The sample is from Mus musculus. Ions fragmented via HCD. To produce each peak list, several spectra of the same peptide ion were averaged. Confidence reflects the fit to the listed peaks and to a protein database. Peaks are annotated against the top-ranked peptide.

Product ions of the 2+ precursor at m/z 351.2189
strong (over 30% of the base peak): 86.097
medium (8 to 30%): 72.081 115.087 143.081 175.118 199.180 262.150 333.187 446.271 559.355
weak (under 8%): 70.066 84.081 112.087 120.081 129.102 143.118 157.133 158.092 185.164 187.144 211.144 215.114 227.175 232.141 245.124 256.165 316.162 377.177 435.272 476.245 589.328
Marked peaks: y1 +R at 175.118, y2 +S at 262.150, y3 +A at 333.187, y4 +L at 446.271, y5 +L at 559.355, b2 +AA at 143.081, b3 +L at 256.165, y1-NH3 at 158.092, y2-NH3 at 245.124, y3-NH3 at 316.162, a2 at 115.087, internal LL-CO at 199.180, internal LL at 227.175, immonium L/I at 86.097, immonium R-NH3 at 112.087
Possible identities:
  AALLASR 70%
  AALLTGR 30%